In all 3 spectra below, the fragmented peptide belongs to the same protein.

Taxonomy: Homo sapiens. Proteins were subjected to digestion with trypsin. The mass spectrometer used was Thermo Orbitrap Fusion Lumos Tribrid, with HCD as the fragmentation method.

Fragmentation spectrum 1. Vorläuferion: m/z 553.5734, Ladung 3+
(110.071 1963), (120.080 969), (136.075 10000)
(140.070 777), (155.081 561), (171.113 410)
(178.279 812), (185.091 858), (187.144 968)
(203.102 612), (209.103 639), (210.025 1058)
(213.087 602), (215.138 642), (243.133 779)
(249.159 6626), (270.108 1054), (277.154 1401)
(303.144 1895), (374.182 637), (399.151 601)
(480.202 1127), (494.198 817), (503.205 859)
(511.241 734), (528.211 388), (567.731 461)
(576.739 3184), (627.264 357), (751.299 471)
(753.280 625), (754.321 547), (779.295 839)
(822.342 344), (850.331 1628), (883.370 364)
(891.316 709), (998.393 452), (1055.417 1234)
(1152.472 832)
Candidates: {"YLETPGDENEHAHF": "99%"}
Fragment annotation: 110.071 H immonium, 120.080 F immonium, 136.075 Y immonium, 155.081 int. PG, 209.103 int. HA, 215.138 int. LE-28, 243.133 int. LE, 249.159 a2, 270.108 int. PGD, 277.154 b2, 303.144 y2, 374.182 y3, 399.151 int. PGDE, 511.241 y4, 528.211 y9^2, 567.731 y10-18^2, 576.739 y10^2, 627.264 y11^2, 754.321 y6, 883.370 y7, 998.393 y8, 1055.417 y9, 1152.472 y10

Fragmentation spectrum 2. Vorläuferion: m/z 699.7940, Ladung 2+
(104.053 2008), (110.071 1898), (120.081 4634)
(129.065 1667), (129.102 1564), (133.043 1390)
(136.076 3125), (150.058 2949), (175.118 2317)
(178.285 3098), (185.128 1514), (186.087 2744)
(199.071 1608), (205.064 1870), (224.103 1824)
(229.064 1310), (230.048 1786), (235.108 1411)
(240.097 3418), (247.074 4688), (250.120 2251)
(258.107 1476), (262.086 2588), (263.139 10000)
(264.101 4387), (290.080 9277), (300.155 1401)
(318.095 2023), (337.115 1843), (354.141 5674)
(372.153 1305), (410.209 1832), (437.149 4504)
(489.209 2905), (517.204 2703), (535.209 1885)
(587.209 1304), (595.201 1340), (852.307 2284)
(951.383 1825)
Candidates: {"EQNYSDDVLANM": "99%"}
Fragment annotation: 104.053 M immonium, 136.076 Y immonium, 150.058 y1, 240.097 b2-18, 247.074 y2-17, 258.107 b2, 264.101 y2, 318.095 int. SDD, 354.141 b3-18, 372.153 b3, 517.204 b4-18, 535.209 b4, 852.307 b7, 951.383 b8

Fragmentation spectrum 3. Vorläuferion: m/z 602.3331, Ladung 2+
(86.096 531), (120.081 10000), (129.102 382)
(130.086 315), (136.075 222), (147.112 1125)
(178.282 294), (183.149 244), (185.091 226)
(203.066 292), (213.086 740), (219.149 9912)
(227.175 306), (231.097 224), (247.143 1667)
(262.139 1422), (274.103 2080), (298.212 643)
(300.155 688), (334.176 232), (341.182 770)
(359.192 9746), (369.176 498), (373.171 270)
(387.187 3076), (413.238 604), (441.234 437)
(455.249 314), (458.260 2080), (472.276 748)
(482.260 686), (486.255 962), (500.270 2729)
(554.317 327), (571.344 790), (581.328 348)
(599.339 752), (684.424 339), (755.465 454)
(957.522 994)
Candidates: {"FVSDALLVPDK": "99%"}
Fragment annotation: 86.096 L/I immonium, 120.081 F immonium, 129.102 y1-18, 130.086 y1-17, 147.112 y1, 185.091 int. PD-28, 203.066 int. SD, 213.086 int. PD, 219.149 a2, 227.175 int. LL, 247.143 b2, 262.139 y2, 274.103 int. SDA, 298.212 int. ALL, 300.155 int. DAL, 334.176 b3, 341.182 y3-18, 359.192 y3, 373.171 int. VSDA, 387.187 int. SDAL, 413.238 int. DALL, 441.234 y4-17, 458.260 y4, 554.317 y5-17, 571.344 y5, 684.424 y6, 755.465 y7, 957.522 y9

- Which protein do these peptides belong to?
  Amyloid-beta precursor protein (APP, P05067).

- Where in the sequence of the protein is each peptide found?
  FVSDALLVPDK (122-132), YLETPGDENEHAHF (378-391), EQNYSDDVLANM (569-580).

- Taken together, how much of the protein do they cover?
  5%, that is 37 of 770 residues.